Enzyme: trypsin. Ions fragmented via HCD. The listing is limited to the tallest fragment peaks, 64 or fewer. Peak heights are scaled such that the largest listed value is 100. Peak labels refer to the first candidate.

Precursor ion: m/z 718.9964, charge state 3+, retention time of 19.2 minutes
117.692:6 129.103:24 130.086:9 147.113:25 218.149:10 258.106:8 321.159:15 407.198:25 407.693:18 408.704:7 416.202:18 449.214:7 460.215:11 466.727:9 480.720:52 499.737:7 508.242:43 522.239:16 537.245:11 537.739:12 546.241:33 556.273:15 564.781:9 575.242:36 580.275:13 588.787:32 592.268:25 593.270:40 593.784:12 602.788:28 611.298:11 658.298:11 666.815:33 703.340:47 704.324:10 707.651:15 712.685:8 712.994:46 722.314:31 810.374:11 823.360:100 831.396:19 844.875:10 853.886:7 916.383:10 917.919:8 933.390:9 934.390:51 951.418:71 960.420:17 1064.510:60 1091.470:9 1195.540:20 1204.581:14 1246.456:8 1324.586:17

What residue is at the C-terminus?
Lysine (K)

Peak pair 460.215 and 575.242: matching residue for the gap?
Peak-to-peak difference 115.027; matches aspartate (D), residue mass 115.027.

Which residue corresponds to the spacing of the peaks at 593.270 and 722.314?
Observed 129.044, residue mass 129.043, matched to glutamate (E).

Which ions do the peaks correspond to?
y1 147.113; y2 218.149; y3 321.159; y4 449.214; y6 593.270; y7 722.314; y8 823.360; y9 951.418; y10 1064.510; y11 1195.540; y12 1324.586; b4 460.215; b5 575.242; b6 703.340; b7 831.396; b7^2+ 416.202; b8^2+ 480.720; b9 1091.470; b9^2+ 546.241; b10 1204.581; b10^2+ 602.788; b11^2+ 666.815; b14^2+ 810.374; b15^2+ 853.886; b16^2+ 917.919; y1-18 129.103; y1-17 130.086; y9-17 934.390; b7-18^2+ 407.198; b7-17^2+ 407.693; b9-18^2+ 537.245; b9-17^2+ 537.739; b10-18^2+ 593.784; b11-17^2+ 658.298; b15-18^2+ 844.875; prec-18^3+ 712.994; int(QE) 258.106

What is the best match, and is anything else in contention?
- RSSEDKQEMLQTEGSQCAK: 0.99

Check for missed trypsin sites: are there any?
2, located after R1 and K6.